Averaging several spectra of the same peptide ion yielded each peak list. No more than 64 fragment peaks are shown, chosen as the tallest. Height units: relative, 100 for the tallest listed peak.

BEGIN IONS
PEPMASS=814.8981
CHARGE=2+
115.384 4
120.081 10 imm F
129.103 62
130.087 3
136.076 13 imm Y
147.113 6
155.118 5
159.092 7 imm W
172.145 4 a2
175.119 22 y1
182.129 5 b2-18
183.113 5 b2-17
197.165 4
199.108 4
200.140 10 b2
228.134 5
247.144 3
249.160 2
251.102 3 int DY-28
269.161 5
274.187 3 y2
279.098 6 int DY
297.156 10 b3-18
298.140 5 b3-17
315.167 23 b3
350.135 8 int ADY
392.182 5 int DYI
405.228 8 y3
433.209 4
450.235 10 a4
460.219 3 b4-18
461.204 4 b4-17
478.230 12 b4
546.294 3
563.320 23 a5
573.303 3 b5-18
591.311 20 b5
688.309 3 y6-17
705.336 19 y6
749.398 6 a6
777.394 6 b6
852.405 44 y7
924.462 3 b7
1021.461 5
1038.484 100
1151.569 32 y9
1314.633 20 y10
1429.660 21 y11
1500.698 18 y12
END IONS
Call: KADYIWFNGEMVR (99%)
Modified residues: none
Elemental formula: C75H109N19O20S
Monoisotopic mass: 1627.7817 Da
Matched intensity: 65%
Source protein: Branched-chain-amino-acid aminotransferase (ilvE, P0AB80)
Taxon: Escherichia coli
Order not fixed by the main ion series: N8-E10

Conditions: Species of origin: Escherichia coli. Fragmentation technique: HCD.